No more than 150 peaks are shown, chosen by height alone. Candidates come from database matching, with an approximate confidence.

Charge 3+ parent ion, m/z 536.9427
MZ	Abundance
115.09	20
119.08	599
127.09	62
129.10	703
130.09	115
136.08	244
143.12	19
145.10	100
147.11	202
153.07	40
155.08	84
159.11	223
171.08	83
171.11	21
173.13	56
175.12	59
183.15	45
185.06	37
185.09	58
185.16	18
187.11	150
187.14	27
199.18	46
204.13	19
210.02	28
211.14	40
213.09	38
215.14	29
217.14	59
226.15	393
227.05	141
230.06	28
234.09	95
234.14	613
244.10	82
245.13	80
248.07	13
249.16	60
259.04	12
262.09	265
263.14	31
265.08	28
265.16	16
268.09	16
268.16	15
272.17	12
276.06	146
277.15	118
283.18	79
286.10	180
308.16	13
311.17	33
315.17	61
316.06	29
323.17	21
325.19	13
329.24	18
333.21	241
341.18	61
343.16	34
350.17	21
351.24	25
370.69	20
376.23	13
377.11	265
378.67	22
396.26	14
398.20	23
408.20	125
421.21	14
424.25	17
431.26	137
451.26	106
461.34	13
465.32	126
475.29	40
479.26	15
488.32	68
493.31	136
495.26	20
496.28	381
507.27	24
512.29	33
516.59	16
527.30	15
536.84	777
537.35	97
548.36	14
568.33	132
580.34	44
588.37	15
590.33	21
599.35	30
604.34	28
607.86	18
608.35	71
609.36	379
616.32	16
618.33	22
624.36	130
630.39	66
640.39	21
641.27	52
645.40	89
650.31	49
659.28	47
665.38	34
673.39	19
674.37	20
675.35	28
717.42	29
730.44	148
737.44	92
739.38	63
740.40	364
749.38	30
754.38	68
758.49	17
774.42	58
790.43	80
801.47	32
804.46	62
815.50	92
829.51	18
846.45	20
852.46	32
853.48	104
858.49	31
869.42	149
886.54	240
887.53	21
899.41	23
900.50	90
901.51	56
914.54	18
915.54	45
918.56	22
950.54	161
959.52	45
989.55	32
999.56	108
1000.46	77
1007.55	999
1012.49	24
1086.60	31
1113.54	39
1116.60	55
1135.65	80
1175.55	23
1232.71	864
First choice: TC[Carbamidomethyl]DPKGPLMLYVSK
Est. probability: 0.99
Modifications: carbamidomethylation on C2
Calculated monoisotopic mass: 1607.8051 Da
Mass error: +0.7 ppm
Explained intensity: 62%
Cleavages seen: 13 of 13
Species: Sordaria macrospora
Measured neutral mass: 1607.806 Da
Order not shown by the fragments: none
Identified fragments: 127.09: internal GP-CO | 129.10: y(1)-H2O | 130.09: y(1)-NH3 | 136.08: immonium Y | 147.11: y(1) | 155.08: internal GP | 159.11: internal VS-CO | 183.15: internal PL-CO | 185.09: internal DP-CO | 187.11: internal VS | 211.14: internal PL | 213.09: internal DP | 217.14: internal LM-CO | 226.15: internal PK | 234.09: a(2) | 234.14: y(2) | 245.13: internal LM | 248.07: internal C[Carbamidomethyl]D-CO | 249.16: internal LY-CO | 262.09: b(2) | 263.14: internal YV | 268.16: internal GPL | 276.06: internal C[Carbamidomethyl]D | 277.15: internal LY | 283.18: internal PKG | 333.21: y(3) | 341.18: internal DPK | 350.17: internal YVS | 377.11: b(3) | 378.67: b(7)++ | 396.26: internal KGPL | 398.20: internal DPKG | 408.20: internal MLY | 493.31: internal PKGPL | 496.28: y(4) | 507.27: internal MLYV | 568.33: y(10)++ | 607.86: y(11)-H2O++ | 608.35: y(11)-NH3++ | 609.36: y(5) | 618.33: internal PLMLY | 624.36: internal PKGPLM | 641.27: b(6)-H2O | 659.28: b(6) | 674.37: y(12)++ | 740.40: y(6) | 754.38: y(13)++ | 853.48: y(7) | 869.42: b(8) | 950.54: y(8) | 989.55: y(9)-H2O | 1000.46: b(9) | 1007.55: y(9) | 1113.54: b(10) | 1135.65: y(10) | 1232.71: y(11)
Probably mixed in: AGDVIEIVTR, charge 2, m/z 536.80; its peaks: 175.12: y(1) | 343.16: b(4) | 488.32: y(4) | 730.44: y(6) | 829.51: y(7)

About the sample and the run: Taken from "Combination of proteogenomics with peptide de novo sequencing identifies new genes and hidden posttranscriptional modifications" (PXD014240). The specimen is from Sordaria macrospora. Recorded for this sample: strain: R19027 (wild type); genotype: wild type; genome: PRJNA391581; material: mycelium; time: 7 days; medium: BMM liquid medium; method: trypsin digestion, pH 8. Proteins were digested with trypsin.